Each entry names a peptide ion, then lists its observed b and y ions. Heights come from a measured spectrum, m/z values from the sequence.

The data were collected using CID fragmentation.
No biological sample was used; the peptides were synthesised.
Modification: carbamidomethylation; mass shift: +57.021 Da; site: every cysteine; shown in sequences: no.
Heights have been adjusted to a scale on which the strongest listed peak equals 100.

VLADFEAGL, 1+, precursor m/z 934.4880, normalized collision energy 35
[260.160,0.1] y3
[284.197,0.6] b3
[389.203,1.8] y4
[399.224,6.3] b4
[536.271,8.4] y5
[546.292,13.2] b5
[651.298,5.4] y6
[675.335,64.7] b6
[722.336,11.9] y7
[746.372,100.0] b7
[803.393,63.5] b8
[835.420,1.1] y8

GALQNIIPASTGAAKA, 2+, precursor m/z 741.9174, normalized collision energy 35
[218.150,0.5] y2
[242.150,1.8] b3
[289.187,0.9] y3
[360.224,0.5] y4
[370.208,1.6] b4
[387.211,0.1] y9^2+
[417.246,2.5] y5
[484.251,2.0] b5
[500.295,0.2] y11^2+
[518.293,2.2] y6
[557.317,0.3] y12^2+
[597.336,15.3] b6
[605.325,3.6] y7
[621.346,4.4] y13^2+
[676.362,4.3] y8
[677.888,3.9] y14^2+
[697.394,2.8] b15^2+
[710.420,31.2] b7
[713.407,0.6] y15^2+
[773.415,100.0] y9
[807.472,0.8] b8
[878.509,2.4] b9
[886.499,51.5] y10
[965.541,1.7] b10
[999.583,8.5] y11
[1066.589,2.4] b11
[1113.626,10.7] y12
[1123.611,0.4] b12
[1194.648,2.0] b13
[1241.685,0.9] y13
[1265.685,3.4] b14
[1354.769,0.1] y14

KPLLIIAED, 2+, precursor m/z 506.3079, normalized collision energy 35
[226.155,5.9] b2
[226.665,5.9] b4^2+
[263.087,23.8] y2
[283.207,0.1] b5^2+
[334.124,31.1] y3
[339.239,9.7] b3
[339.749,9.7] b6^2+
[375.268,15.3] b7^2+
[439.789,72.9] b8^2+
[447.209,53.5] y4
[452.323,49.5] b4
[560.293,35.3] y5
[565.407,99.0] b5
[673.377,4.8] y6
[678.491,96.8] b6
[749.528,100.0] b7
[786.461,3.5] y7
[878.571,74.7] b8
[883.513,0.6] y8

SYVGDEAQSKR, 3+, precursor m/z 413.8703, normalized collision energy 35
[175.119,0.2] y1
[251.103,12.3] b2
[259.656,0.1] y4^2+
[295.174,0.7] y5^2+
[303.214,0.1] y2
[350.171,3.6] b3
[359.696,1.6] y6^2+
[390.246,0.3] y3
[407.193,0.1] b4
[417.209,0.1] y7^2+
[445.720,27.8] y8^2+
[495.254,100.0] y9^2+
[518.305,0.1] y4
[522.219,0.2] b5
[533.246,0.1] b10^2+
[576.786,1.4] y10^2+
[589.342,0.2] y5
[651.262,0.1] b6
[718.384,0.1] y6
[722.299,0.1] b7
[833.411,0.1] y7
[890.433,0.1] y8